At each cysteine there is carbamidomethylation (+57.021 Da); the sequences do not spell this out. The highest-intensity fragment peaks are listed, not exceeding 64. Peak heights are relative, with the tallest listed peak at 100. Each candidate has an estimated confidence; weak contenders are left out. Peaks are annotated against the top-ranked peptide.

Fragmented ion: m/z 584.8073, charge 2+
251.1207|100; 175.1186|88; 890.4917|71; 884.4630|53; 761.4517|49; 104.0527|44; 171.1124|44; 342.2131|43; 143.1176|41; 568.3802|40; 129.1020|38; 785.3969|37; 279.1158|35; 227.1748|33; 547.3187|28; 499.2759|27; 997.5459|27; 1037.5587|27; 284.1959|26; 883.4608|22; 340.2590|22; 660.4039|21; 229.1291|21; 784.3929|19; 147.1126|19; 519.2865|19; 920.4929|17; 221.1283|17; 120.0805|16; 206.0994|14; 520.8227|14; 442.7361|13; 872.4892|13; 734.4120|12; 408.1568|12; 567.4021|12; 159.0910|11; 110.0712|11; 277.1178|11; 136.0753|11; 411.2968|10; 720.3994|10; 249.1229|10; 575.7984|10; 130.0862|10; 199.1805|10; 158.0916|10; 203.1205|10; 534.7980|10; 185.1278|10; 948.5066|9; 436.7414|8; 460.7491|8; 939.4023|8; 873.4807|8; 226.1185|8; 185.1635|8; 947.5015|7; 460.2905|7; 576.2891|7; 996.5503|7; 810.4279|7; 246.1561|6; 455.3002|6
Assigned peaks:
  147.1126 y1 +K
  460.2905 y4 +ANK
  547.3187 y5 +S
  660.4039 y6 +L
  761.4517 y7 +T
  890.4917 y8 +E
  1037.5587 y9 +F
  519.2865 y9(2+)
  279.1158 b2 +MF
  408.1568 b3 +E
  129.1020 y1-18
  130.0862 y1-17
  872.4892 y8-18
  436.7414 y8-18(2+)
  251.1207 a2
  575.7984 precursor-18(2+)
  576.2891 precursor-17(2+)
  104.0527 immonium M
  120.0805 immonium F
Putative peptide: MFETLSANKK (confidence 0.99)
Modifications: none
Formula: C51H85N13O16S
Monoisotopic mass: 1167.5958 Da
Mass error: +3.6 ppm
Intensity explained: 39%
Bond coverage: 7 of 9
Source protein: Signal peptidase I (lepB, A0A3E4KRK3)
Protein's organism: Bacteroides intestinalis
Order taken from the database: A7-K9
Probably co-isolated: VALVGSHLENK [z=2] - b2 171.1124, b3 284.1959, y7 784.3929, y8 883.4608, y9 996.5503

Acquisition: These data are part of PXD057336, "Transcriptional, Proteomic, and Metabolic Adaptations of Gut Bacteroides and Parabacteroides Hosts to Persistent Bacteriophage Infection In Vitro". The proteins were cleaved with trypsin. Mass spectrometer Orbitrap Exploris 480, fragmentation HCD.